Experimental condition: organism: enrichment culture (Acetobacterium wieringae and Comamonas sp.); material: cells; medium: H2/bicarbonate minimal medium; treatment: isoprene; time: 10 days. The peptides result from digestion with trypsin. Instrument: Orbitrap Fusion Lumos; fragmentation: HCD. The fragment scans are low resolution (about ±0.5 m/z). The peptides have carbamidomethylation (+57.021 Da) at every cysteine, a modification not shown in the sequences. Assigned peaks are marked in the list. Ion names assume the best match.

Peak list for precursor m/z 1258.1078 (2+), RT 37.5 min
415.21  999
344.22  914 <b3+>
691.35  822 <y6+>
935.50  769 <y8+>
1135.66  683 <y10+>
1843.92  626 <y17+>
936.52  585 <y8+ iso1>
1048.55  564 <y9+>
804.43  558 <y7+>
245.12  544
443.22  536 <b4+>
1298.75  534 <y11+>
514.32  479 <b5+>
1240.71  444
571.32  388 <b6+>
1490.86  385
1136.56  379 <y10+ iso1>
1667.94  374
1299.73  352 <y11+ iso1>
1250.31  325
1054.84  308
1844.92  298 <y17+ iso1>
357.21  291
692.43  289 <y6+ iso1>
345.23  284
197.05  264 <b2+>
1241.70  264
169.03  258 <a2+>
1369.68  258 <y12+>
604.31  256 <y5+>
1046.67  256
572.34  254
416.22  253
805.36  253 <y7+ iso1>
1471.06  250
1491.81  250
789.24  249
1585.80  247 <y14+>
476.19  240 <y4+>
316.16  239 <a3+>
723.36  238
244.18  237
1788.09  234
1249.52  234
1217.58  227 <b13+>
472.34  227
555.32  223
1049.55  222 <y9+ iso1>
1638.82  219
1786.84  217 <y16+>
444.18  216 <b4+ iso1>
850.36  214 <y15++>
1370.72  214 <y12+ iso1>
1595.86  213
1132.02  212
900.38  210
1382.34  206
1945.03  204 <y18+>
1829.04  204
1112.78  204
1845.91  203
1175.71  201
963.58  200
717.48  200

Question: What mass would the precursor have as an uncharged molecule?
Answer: 2514.201 Da, the result of (m/z minus 1.00728) times 2.

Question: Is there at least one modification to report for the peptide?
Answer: None to report.

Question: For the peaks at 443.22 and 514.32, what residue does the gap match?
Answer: The difference is 71.10, which corresponds to alanine (A), residue mass 71.04.

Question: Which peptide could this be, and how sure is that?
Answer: VPFVAGTGSNDTAYSIMLSQEAEK
Confidence: 0.99

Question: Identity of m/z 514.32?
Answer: m/z 514.32 is labelled b5+, which refers to the first 5 residues (VPFVA), charge 1+.

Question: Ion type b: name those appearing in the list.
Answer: b2, b3, b4, b5, b6 and b13.